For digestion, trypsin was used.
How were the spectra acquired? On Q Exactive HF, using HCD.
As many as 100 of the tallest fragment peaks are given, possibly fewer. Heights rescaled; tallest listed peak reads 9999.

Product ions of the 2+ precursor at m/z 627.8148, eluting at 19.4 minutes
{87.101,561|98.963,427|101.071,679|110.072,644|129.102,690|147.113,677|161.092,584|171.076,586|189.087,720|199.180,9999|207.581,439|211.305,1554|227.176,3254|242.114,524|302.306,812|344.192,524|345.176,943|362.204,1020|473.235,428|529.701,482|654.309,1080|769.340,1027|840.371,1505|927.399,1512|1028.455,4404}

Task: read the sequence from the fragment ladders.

Since the precursor at m/z 627.8148 has charge 2+, its neutral mass is 1253.615 Da.

Start at 19.018 (water plus a proton) and follow the y series from the C-terminus:
y1 147.113: +128.095 = K
y3 362.204: +215.091 = maybe N + T, or Q + S; order not shown
y5 654.309: +292.105 = maybe E + Y; order not shown
y6 769.340: +115.031 = D
y7 840.371: +71.031 = A
y8 927.399: +87.028 = S
y9 1028.455: +101.056 = T
Difference between MH+ and the last y ion: 226.17 = possibly L/I + L/I

These singly charged ions give only part of the sequence: {226.17}TSAD{292.105}{215.091}K.

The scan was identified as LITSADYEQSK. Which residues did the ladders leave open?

- LI: calculated 226.168, observed 226.17
- YE: calculated 292.106, observed 292.105
- QS: calculated 215.091, observed 215.091
Peptide mass: 1253.614 Da (calculated).

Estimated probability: 0.99
Peak assignments:
- immonium Q, 101.07
- y1-H2O, 129.10
- y1, 147.11
- internal TS-CO, 161.09
- internal TS-H2O, 171.08
- internal TS, 189.09
- a2, 199.18
- b2, 227.18
- y3-H2O, 344.19
- y3-NH3, 345.18
- y3, 362.20
- y4-H2O, 473.24
- y5, 654.31
- y6, 769.34
- y7, 840.37
- y8, 927.40
- y9, 1028.46